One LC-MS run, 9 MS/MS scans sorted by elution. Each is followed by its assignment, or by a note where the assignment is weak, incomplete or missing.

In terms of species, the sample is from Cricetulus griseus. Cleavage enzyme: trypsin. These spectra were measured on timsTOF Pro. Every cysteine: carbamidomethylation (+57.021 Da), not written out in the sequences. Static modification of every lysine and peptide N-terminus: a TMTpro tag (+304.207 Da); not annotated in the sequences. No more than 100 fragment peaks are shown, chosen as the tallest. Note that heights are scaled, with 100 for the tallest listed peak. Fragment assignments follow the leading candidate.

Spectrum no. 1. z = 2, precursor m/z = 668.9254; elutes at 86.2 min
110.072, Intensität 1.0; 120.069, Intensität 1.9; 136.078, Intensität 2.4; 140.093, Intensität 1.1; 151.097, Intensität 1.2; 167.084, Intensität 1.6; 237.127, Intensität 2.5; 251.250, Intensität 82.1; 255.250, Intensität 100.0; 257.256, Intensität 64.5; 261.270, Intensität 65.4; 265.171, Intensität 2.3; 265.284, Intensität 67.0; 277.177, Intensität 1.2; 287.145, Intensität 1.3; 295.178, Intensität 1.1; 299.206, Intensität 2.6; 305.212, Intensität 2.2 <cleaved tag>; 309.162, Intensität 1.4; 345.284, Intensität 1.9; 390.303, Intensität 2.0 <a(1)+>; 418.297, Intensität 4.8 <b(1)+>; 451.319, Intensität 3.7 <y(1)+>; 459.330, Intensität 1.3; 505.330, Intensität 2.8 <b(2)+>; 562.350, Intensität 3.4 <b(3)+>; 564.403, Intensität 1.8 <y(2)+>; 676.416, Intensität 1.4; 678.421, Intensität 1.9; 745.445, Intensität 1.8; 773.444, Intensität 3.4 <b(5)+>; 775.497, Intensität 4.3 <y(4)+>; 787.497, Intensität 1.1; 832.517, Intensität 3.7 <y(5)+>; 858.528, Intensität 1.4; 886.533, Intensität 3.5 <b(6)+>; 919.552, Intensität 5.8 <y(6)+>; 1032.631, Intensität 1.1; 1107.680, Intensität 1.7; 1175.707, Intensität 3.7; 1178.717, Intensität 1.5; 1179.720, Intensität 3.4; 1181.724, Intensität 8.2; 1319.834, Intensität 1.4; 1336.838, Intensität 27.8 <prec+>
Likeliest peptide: LSGPNLK 90%
Calculated monoisotopic mass: 1335.8371 Da | Mass error: -0.7 ppm

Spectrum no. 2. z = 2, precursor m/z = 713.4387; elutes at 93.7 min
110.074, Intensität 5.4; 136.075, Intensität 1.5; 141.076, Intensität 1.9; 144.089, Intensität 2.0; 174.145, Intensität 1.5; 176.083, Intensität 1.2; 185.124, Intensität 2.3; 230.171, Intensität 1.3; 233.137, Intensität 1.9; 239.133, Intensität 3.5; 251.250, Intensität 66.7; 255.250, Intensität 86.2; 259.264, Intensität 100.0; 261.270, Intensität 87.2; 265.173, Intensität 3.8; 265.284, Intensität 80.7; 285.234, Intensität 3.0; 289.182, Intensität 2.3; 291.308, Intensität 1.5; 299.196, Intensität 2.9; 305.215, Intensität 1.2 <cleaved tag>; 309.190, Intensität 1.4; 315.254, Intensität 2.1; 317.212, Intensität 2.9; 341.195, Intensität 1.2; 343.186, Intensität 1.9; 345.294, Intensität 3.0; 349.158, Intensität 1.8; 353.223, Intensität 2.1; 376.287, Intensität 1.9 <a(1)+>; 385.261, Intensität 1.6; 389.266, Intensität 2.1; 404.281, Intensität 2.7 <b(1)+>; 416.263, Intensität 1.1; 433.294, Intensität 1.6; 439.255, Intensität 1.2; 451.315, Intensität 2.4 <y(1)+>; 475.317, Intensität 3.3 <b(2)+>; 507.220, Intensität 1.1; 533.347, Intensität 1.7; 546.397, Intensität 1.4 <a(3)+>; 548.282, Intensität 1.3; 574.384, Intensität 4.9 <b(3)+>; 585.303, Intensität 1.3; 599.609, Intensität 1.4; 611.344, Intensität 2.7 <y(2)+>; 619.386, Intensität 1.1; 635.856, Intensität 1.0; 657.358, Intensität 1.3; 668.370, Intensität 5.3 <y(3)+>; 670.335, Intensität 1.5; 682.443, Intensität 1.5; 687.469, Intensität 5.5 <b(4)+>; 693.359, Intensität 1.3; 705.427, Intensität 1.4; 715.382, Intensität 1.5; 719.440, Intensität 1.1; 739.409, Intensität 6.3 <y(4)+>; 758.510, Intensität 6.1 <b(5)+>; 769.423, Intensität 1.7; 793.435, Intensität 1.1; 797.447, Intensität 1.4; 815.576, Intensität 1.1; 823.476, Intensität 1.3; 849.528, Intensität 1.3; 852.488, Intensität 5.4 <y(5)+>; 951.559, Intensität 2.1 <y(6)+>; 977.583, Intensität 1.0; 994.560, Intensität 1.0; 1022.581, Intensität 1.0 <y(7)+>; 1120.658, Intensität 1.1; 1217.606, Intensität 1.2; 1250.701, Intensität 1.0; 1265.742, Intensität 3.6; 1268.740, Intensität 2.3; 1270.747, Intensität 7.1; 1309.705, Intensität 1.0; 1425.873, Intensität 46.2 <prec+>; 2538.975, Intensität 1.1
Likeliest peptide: VAVLAGCK 90%
Calculated monoisotopic mass: 1424.8671 Da | Mass error: -2.9 ppm

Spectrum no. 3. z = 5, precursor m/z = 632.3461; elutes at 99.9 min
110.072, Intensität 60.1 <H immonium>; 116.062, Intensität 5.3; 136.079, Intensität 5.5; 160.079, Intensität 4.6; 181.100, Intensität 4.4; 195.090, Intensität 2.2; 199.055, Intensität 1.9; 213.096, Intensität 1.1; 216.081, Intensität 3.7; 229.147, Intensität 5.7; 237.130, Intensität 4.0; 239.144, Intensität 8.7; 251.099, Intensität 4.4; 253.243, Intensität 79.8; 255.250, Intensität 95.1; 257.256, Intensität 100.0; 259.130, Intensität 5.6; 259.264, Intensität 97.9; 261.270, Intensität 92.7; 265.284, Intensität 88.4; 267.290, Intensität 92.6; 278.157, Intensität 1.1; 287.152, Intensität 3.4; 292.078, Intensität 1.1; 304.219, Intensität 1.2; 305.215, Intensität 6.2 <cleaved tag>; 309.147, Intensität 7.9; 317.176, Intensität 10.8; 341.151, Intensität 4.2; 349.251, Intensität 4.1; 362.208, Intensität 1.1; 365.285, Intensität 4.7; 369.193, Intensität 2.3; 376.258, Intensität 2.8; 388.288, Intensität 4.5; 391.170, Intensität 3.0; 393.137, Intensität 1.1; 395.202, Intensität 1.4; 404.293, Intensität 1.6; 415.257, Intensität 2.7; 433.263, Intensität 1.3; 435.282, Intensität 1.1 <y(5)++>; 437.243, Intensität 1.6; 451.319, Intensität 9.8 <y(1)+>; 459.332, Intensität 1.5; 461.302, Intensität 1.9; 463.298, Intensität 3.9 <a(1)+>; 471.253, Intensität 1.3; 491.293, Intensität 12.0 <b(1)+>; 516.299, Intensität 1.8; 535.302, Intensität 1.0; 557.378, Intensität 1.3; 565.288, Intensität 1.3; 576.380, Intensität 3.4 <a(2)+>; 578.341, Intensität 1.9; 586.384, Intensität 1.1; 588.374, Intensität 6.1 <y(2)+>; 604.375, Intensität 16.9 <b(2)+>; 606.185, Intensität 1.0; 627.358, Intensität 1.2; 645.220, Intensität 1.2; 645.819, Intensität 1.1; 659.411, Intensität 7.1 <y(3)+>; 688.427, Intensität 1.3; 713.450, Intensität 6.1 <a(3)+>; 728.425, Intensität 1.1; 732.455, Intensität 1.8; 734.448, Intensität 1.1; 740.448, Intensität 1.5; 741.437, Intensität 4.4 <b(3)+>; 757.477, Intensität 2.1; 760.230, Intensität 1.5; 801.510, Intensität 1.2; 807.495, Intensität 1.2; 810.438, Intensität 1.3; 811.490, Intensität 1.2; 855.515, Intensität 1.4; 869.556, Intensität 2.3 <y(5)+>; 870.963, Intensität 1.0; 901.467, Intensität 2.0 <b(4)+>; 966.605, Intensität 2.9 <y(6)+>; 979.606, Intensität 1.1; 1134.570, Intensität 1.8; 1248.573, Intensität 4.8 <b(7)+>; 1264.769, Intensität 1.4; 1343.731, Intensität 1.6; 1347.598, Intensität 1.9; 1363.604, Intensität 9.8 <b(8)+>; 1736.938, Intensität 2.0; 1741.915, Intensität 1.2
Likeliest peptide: WLHCMTDDPPTTKPPIAHK 99%
Calculated monoisotopic mass: 3156.7034 Da | Mass error: -2.9 ppm | Protein: NADH dehydrogenase [ubiquinone] 1 alpha subcomplex subunit 12 (Ndufa12, A0A8C2N3G4)

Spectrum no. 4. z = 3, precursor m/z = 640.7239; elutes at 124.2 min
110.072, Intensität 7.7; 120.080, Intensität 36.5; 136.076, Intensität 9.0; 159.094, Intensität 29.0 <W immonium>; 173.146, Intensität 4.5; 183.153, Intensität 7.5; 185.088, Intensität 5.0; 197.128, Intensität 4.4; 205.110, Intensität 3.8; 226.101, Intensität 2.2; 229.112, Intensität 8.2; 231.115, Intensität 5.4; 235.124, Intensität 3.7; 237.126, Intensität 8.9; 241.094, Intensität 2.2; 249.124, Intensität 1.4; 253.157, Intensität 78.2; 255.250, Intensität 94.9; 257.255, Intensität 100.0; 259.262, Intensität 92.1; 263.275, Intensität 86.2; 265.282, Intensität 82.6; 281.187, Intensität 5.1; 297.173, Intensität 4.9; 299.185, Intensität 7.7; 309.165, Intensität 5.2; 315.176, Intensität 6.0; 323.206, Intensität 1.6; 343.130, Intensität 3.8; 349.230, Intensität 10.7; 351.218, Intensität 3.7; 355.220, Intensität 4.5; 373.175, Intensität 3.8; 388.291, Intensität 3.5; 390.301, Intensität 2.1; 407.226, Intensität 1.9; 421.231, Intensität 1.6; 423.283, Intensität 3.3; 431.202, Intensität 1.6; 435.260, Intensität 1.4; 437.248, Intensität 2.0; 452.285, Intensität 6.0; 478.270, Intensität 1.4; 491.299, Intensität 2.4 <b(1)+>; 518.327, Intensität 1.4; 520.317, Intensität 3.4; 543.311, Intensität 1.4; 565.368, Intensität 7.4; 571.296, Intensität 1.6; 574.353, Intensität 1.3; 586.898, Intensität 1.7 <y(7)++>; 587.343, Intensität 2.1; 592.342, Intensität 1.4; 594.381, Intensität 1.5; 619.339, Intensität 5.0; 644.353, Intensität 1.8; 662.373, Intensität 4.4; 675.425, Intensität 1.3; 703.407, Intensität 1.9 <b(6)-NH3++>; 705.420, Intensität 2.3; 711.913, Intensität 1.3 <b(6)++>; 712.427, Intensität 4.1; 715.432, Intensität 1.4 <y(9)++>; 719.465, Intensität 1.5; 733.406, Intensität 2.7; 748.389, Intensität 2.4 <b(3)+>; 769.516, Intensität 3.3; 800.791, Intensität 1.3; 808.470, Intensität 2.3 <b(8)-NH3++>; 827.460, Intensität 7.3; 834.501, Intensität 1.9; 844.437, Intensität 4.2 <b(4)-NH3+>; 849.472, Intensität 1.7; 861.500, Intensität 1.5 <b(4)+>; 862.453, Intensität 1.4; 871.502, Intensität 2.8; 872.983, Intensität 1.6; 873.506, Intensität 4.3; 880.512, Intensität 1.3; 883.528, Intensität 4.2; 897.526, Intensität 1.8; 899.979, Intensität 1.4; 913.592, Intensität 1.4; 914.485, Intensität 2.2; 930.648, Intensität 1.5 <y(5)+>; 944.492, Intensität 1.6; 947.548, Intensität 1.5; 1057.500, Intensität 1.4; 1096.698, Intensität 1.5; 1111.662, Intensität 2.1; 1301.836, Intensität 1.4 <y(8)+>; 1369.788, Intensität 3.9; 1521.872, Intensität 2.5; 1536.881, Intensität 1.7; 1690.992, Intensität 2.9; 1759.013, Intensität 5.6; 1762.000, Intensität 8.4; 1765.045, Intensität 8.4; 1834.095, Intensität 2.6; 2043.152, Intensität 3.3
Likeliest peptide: WQELEKLPLR 90%
Calculated monoisotopic mass: 1919.1490 Da | Mass error: +0.5 ppm | Protein: TRIO and F-actin binding protein (Triobp, A0A8C2MDZ2)

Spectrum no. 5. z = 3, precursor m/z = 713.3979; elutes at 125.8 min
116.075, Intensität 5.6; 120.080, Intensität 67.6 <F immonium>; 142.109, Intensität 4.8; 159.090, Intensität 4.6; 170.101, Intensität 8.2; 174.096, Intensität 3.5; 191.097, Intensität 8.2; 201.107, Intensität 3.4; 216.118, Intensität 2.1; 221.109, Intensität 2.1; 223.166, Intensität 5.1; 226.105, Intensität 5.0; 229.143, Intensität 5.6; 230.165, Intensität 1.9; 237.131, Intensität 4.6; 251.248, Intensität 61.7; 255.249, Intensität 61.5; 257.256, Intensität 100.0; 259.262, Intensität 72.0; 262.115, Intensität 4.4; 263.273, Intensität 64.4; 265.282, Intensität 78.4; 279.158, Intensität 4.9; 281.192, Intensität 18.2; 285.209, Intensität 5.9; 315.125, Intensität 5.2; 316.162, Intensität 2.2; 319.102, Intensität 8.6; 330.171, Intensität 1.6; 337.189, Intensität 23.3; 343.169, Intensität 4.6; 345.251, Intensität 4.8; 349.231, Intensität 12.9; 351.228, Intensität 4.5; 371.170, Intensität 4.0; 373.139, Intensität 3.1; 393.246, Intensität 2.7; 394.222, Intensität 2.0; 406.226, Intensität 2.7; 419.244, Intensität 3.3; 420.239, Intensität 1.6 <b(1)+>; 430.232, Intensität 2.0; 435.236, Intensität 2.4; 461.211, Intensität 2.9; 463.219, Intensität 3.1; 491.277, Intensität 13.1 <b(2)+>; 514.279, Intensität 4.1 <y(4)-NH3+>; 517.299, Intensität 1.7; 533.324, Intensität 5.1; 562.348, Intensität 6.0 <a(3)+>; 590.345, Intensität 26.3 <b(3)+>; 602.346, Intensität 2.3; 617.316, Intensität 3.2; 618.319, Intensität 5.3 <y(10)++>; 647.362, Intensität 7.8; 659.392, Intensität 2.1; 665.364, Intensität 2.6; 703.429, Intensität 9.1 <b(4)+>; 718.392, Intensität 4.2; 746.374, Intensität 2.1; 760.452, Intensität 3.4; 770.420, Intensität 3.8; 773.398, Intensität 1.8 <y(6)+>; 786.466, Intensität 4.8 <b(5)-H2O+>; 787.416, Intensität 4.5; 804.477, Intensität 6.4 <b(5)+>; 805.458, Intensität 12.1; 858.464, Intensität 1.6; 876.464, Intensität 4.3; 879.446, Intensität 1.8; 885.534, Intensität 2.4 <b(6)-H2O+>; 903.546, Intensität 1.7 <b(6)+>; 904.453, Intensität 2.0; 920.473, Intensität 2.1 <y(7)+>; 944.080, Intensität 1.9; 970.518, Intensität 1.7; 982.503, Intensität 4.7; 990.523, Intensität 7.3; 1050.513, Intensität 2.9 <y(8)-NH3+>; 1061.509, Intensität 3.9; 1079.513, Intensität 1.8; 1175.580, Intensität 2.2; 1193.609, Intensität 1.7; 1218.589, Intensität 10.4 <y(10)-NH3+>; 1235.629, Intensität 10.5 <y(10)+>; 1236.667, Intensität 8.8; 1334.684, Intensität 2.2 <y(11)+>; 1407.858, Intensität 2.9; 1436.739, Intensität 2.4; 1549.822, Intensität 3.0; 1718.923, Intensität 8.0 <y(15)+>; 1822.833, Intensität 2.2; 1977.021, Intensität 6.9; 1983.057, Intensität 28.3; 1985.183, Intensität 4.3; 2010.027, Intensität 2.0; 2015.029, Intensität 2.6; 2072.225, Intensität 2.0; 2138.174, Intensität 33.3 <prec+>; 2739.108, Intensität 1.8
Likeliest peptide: DAVITVPAFFNQAERR 99%
Calculated monoisotopic mass: 2137.1605 Da | Mass error: +5.3 ppm

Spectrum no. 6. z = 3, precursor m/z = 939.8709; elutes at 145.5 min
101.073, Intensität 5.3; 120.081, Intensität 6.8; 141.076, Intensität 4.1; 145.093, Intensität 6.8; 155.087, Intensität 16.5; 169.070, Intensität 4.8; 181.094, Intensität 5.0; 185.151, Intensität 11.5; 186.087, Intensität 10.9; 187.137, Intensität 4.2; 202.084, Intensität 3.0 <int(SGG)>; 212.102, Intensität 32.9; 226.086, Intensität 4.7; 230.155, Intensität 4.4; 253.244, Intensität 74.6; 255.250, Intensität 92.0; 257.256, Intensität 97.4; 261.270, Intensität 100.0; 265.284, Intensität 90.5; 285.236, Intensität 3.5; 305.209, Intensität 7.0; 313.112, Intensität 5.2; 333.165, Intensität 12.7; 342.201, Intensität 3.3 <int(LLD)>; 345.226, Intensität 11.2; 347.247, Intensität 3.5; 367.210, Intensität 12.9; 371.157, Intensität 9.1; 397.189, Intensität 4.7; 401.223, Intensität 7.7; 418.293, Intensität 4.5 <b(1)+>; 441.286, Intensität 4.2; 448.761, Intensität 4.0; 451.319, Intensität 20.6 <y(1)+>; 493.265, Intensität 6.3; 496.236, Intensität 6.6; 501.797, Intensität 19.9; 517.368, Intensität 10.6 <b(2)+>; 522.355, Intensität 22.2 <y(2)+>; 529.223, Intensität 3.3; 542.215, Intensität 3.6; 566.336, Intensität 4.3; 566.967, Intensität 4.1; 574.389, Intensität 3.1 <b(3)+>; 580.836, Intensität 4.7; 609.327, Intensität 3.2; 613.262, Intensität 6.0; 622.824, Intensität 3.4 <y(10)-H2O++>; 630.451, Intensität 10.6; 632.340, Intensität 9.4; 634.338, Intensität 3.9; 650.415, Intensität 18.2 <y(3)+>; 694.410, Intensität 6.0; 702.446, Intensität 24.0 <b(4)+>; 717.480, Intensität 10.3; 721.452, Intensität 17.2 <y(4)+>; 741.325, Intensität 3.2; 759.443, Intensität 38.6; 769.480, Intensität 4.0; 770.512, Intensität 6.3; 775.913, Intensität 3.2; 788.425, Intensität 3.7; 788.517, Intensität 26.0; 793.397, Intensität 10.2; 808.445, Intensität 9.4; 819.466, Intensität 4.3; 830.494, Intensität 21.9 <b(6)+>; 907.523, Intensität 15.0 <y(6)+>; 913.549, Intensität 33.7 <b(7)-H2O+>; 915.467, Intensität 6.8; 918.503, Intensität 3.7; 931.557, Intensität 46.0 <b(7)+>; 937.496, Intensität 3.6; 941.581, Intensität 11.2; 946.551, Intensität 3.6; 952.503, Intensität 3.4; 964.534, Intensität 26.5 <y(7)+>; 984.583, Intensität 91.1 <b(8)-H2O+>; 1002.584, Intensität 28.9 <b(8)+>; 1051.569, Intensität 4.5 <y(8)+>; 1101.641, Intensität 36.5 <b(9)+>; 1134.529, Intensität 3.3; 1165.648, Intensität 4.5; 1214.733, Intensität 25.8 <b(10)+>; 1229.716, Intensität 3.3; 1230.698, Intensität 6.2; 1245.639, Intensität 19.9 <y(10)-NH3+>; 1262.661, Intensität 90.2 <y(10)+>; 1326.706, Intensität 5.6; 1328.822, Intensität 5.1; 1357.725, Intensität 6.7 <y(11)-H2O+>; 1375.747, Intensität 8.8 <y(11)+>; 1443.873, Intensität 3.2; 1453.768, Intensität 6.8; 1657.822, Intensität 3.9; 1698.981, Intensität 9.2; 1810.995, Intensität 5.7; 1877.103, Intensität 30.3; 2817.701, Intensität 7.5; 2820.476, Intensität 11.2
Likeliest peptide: LVGQGATAVLLDLPNSGGEAQAK 99%
Calculated monoisotopic mass: 2816.5893 Da | Mass error: +0.6 ppm
Apparently also in the isolation window: VIISAPSADAPMFVM(+15.99)GVNQDK/3 at m/z 938.84, with b(3)+ 630.45, b(4)+ 717.48, b(5)+ 788.52, y(4)+ 808.45

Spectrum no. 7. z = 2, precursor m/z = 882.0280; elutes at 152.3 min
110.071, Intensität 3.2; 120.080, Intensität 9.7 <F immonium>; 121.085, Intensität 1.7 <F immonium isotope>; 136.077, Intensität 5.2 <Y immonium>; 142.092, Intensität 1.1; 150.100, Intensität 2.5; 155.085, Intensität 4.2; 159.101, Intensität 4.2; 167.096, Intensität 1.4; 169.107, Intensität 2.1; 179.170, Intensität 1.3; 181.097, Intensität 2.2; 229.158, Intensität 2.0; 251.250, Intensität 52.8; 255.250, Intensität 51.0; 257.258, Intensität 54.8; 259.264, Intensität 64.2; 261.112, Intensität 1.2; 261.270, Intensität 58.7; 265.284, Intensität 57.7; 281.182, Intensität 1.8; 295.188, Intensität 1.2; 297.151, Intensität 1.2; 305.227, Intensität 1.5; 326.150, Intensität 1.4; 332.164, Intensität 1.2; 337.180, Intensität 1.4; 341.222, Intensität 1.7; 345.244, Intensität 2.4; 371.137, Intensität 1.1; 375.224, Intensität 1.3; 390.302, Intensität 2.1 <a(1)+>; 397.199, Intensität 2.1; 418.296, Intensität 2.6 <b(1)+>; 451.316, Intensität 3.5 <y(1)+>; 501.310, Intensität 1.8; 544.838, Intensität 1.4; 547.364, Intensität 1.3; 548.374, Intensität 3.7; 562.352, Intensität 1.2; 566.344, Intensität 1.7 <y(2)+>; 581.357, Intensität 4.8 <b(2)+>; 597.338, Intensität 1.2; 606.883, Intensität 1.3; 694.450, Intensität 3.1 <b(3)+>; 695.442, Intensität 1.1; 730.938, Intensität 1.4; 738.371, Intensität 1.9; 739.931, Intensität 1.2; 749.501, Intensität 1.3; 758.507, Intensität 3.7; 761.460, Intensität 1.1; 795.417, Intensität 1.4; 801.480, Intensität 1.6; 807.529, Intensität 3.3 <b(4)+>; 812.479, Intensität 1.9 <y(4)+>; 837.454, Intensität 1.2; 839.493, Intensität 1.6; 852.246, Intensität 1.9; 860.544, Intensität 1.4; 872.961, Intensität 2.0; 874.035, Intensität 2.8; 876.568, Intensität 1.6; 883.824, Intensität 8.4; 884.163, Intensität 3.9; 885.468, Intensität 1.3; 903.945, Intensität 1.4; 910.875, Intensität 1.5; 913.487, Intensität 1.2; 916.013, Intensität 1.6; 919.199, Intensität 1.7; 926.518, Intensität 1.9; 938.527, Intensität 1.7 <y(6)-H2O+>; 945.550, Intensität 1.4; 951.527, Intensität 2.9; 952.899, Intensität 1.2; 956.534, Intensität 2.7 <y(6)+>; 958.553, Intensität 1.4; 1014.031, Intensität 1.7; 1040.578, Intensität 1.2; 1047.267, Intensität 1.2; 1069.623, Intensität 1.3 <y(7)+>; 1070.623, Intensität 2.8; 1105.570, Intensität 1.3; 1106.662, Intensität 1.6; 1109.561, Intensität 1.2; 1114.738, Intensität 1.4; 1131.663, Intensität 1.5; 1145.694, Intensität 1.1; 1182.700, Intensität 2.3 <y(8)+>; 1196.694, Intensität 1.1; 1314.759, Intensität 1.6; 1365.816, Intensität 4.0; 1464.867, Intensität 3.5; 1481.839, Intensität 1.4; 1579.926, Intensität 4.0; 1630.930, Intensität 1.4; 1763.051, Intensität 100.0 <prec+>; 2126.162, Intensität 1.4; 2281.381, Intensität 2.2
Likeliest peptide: IYIIGSFVDK 90%
Calculated monoisotopic mass: 1762.0526 Da | Mass error: -6.3 ppm

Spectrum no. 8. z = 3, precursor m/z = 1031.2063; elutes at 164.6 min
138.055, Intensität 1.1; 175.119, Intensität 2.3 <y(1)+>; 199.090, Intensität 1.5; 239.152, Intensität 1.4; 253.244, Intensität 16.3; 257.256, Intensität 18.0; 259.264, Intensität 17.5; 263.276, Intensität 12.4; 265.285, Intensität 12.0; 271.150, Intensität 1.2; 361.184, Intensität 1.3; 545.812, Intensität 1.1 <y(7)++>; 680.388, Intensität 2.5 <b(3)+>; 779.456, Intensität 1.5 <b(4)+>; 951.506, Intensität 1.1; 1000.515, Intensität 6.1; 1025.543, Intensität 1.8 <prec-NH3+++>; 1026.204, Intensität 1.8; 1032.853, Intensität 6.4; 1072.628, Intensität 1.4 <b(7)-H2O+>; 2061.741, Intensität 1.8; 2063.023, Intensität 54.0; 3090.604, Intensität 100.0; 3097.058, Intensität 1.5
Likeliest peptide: FIDVPTLCEMLNYTPSPSKDR 60%

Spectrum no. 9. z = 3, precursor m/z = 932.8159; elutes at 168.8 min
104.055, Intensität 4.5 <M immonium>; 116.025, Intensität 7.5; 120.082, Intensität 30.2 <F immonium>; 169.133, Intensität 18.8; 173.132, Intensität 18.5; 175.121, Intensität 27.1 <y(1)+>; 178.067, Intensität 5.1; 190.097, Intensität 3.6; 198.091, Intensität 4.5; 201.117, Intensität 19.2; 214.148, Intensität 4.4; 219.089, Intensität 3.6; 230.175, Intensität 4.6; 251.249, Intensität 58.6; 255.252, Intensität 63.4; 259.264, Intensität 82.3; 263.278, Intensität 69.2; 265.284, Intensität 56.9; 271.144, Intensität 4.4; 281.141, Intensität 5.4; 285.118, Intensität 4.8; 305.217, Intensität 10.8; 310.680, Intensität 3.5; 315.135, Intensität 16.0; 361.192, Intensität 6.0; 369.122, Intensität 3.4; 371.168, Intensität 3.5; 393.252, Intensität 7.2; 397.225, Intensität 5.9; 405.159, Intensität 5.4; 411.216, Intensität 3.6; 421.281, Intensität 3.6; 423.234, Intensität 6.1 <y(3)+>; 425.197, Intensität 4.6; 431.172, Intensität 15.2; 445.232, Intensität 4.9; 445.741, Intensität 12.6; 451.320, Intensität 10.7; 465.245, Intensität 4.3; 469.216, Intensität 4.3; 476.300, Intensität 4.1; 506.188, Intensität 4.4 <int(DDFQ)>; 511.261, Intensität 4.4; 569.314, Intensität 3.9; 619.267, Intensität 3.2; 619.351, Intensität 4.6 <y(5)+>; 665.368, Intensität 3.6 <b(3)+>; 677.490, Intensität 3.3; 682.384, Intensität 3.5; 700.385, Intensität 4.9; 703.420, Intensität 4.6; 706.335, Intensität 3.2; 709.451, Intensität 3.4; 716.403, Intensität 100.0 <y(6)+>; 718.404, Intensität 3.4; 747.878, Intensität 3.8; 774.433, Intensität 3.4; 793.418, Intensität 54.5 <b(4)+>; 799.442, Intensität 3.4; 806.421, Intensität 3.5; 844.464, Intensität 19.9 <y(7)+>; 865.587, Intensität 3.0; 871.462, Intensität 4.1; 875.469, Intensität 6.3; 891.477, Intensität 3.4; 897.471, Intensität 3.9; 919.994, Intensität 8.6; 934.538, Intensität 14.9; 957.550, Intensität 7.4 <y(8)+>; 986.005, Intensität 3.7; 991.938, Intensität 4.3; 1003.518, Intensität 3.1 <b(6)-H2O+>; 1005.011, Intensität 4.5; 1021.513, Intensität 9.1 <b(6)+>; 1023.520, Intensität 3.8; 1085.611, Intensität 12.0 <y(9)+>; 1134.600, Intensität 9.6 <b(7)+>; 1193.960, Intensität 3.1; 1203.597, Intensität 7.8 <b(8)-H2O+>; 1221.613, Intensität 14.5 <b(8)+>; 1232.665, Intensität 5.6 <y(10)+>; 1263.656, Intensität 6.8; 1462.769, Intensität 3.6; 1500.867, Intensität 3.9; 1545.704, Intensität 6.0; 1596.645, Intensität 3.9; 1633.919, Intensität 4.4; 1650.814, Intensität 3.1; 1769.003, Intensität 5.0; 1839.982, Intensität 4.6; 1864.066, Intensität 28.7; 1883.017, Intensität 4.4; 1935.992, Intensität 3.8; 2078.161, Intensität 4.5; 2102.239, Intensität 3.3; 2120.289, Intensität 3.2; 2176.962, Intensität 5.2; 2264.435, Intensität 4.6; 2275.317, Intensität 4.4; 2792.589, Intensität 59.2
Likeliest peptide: LSCQPMLSLDDFQLQPPVTFR 99%
Calculated monoisotopic mass: 2795.4311 Da | Mass error: -1.9 ppm